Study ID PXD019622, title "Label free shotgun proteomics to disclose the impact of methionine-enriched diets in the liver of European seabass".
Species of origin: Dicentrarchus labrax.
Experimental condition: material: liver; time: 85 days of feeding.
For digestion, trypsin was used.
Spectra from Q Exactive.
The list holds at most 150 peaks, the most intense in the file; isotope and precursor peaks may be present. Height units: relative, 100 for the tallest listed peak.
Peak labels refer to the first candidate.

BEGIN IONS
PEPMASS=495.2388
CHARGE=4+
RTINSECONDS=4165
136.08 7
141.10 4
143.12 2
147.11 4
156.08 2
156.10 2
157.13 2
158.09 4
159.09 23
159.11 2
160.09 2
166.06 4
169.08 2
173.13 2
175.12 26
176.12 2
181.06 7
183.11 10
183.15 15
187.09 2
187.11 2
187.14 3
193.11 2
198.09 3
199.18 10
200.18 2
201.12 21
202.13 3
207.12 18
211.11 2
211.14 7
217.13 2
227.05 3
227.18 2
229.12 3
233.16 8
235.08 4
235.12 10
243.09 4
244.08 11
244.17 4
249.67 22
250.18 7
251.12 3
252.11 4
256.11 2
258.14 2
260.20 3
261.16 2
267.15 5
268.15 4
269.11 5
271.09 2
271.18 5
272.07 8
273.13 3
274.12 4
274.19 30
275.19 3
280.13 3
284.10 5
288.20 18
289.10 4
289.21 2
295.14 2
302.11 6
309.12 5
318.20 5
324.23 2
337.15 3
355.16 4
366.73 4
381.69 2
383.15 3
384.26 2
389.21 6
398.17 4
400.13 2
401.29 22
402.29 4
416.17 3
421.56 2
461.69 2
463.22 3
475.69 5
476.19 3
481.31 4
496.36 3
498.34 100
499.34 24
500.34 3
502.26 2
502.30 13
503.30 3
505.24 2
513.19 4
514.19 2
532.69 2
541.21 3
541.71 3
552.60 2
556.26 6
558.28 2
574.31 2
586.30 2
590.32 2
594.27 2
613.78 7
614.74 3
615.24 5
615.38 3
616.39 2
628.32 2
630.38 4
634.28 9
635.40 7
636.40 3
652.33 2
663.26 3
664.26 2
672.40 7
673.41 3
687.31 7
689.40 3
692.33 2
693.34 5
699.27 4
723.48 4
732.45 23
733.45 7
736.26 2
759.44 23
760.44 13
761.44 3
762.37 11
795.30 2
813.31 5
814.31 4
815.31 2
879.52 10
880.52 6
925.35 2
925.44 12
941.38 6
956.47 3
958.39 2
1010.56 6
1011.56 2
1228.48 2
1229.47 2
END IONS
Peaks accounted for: y1-NH3 (158.09), imm. W (159.09), imm. W M+1 (160.09), y1 (175.12), y1 M+1 (176.12), int(PI-CO) (183.15), int(II-CO) (199.18), int(II-CO) M+1 (200.18), int(PH-CO) (207.12), int(PI) (211.14), int(II) (227.18), int(PH) (235.12), y4++ (249.67), y4++ M+1 (250.18), int(NH) (252.11), int(HM) (269.11), b2-H2O (271.09), y2-NH3 (271.18), b2-NH3 (272.07), y2 (288.20), b2 (289.10), y2 M+1 (289.21), y5++ (318.20), int(PII) (324.23), y6++ (366.73), int(NHM) (383.15), y3-NH3 (384.26), b3-NH3 (400.13), y3 (401.29), y3 M+1 (402.29), int(HMF) (416.17), y14++++ (463.22), b7-H2O++ (475.69), b7-H2O++ M+1 (476.19), y4-NH3 (481.31), y4 (498.34), y4 M+1 (499.34), y4 M+2 (500.34), b4-H2O (513.19), b4-H2O M+1 (514.19), b8-H2O++ (541.21), b8-H2O++ M+1 (541.71), y9++ (574.31), b9-H2O++ (614.74), b9-H2O++ M+1 (615.24), y5 (635.40), y5 M+1 (636.40), b10-H2O++ (663.26), b5-H2O (699.27), y6 (732.45), y6 M+1 (733.45), b6-H2O (813.31), b6-H2O M+1 (814.31), b6-H2O M+2 (815.31), y7 (879.52), y7 M+1 (880.52), y14++ (925.44), y8 (1010.56), y8 M+1 (1011.56), b9-H2O (1228.48), b9-H2O M+1 (1229.47)
Top hit: QC[+57.0215]QNWNHMFPHPIIR, 99%
Calculated mass: 1976.9250 Da
Error: +0.5 ppm
Explained intensity: 56%
Backbone bonds with an ion: 11 of 14
Observed mass: 1976.926 Da
Stretches of unproven order: Q3-N6